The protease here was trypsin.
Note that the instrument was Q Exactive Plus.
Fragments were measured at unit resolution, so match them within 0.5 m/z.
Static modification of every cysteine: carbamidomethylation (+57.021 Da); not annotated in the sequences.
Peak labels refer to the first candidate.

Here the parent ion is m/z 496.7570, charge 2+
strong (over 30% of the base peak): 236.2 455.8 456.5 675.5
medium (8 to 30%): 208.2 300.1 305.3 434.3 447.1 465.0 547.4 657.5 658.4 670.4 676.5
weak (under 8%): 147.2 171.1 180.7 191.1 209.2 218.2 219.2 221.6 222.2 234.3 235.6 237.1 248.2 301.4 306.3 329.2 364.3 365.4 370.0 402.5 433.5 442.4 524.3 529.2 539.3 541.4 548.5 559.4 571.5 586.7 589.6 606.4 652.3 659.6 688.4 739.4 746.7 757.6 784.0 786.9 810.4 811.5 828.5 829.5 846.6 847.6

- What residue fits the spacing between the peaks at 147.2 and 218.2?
  They sit 71.0 apart, and that matches alanine (A) (residue mass 71.0).

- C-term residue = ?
  Lysine, written K.

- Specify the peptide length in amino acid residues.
  Number of residues: 8.

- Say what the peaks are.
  [(147.2, "y1"), (218.2, "y2"), (305.3, "y3"), (434.3, "y4"), (547.4, "y5"), (675.5, "y6"), (402.5, "y7 2+"), (688.4, "b5"), (846.6, "b7"), (657.5, "y6-H2O"), (658.4, "y6-NH3"), (300.1, "b2-H2O"), (541.4, "b4-H2O"), (670.4, "b5-H2O"), (757.6, "b6-H2O"), (828.5, "b7-H2O"), (548.5, "y5 iso1"), (659.6, "y6-NH3 iso1"), (676.5, "y6 iso1"), (847.6, "b7 iso1")]

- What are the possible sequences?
  (+42.01)-M(+15.99)KQIESAK
Probability: 0.98
Close rivals: none close

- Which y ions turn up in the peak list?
  y1, y2, y3, y4, y5, y6 and y7.

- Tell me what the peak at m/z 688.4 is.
  That's b5 at m/z 688.4, in other words the first 5 residues (MKQIE), charge 1+.